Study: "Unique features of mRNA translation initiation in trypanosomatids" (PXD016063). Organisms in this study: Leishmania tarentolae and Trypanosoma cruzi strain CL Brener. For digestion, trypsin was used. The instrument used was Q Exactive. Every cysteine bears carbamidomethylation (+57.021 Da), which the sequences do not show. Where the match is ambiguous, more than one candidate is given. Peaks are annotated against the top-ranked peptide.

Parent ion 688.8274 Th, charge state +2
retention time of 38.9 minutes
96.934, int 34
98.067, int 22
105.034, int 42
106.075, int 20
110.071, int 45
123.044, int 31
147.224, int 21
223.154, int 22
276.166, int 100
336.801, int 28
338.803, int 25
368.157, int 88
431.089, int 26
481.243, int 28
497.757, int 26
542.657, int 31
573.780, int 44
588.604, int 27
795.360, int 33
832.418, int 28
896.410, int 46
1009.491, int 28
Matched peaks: imm. H at 110.071, y2 at 276.166, b3 at 368.157, b4 at 481.243, y10²⁺ at 573.780, y7 at 795.360, y8-CH4SO at 832.418, y8 at 896.410, y9 at 1009.491
Rank 1: TEHLTSAM[Oxidation]VDTR
Confidence: 0.90
Also possible: none in contention
Modified residues: oxidation on M8 | Cleavages seen: 5 of 11 | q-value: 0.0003 | Protein: 40S ribosomal protein S18, putative (Tc00.1047053506679.100, Q4E093) | Position in protein: 96-107 | Residues whose order the peaks leave open: T1-E2, S6-D10, T11-R12